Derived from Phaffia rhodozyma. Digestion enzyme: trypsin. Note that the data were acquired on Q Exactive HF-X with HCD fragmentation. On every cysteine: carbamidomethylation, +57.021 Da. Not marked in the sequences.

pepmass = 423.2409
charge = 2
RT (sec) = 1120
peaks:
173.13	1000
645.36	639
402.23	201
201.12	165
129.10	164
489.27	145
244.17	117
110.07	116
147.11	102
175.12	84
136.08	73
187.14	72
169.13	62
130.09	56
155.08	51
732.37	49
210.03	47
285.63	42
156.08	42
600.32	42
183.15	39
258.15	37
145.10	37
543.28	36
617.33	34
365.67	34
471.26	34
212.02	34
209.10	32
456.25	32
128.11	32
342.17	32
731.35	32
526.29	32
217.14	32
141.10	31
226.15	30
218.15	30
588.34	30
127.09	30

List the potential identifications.
#1 SIGVSPSAK: 99%

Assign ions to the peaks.
129.10 [y1-H2O] | 130.09 [y1-NH3] | 147.11 [y1] | 173.13 [a2] | 201.12 [b2] | 218.15 [y2] | 258.15 [b3] | 402.23 [y4] | 471.26 [y5-H2O] | 489.27 [y5] | 588.34 [y6] | 645.36 [y7]

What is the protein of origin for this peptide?
Endoplasmic reticulum glucose-regulated protein (GRP94/endoplasmin), HSP90 family (A0A0F7SQF2), residues 718 to 726.

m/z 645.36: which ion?
Peak at m/z 645.36, assigned y7: the last 7 residues (GVSPSAK), charge 1+.

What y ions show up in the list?
y1, y2, y4, y5, y6 and y7.